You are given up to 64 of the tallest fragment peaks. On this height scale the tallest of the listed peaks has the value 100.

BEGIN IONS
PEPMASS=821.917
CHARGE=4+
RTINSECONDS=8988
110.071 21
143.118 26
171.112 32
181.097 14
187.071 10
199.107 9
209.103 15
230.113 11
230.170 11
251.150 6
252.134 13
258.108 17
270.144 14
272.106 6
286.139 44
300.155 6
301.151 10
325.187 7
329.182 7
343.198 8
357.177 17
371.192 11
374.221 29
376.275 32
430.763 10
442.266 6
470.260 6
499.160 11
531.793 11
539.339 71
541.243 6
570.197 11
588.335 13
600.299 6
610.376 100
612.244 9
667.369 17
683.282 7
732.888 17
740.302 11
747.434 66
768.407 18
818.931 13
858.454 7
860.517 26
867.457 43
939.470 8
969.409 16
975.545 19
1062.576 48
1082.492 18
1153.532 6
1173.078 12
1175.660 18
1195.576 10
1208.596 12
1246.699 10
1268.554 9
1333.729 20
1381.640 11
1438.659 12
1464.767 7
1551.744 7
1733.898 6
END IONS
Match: VADALTQAVAHMDDLPTAMSALSDLHAYK(+229.16) (very strong)
PTMs: a TMT 6/10/11-plex tag on K29; Elemental formula: C140[13C]4H231N36[15N]O46S2; Intensity explained: 87%; Precursor neutral mass: 3283.639 Da
Labelled peaks:
376.275: y1
539.339: y2
610.376: y3
747.434: y4
374.221: y4 2+
860.517: y5
430.763: y5 2+
975.545: y6
1062.576: y7
531.793: y7 2+
1175.660: y8
588.335: y8 2+
1246.699: y9
1333.729: y10
667.369: y10 2+
1464.767: y11
732.888: y11 2+
768.407: y12 2+
818.931: y13 2+
1733.898: y14
867.457: y14 2+
1173.078: y19 2+
171.112: b2
286.139: b3
357.177: b4
470.260: b5
1438.659: b14
1551.744: b15
858.454: y14-H2O 2+
143.118: a2
329.182: a4
442.266: a5
181.097: internal PT-H2O
187.071: internal AD
199.107: internal PT
209.103: internal AH
230.113: internal TQ
251.150: internal LH
252.134: internal PTA-H2O
258.108: internal ADA
270.144: internal PTA
300.155: internal DAL
301.151: internal TQA
325.187: internal LTQ-H2O
343.198: internal LTQ
371.192: internal ADAL
499.160: internal HMDD
110.071: immonium H
230.170: cleaved tag

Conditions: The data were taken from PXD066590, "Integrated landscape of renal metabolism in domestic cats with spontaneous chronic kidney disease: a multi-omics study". Taxonomy: Felis catus. Digestion of the proteins employed trypsin. MS used: Orbitrap Fusion Lumos.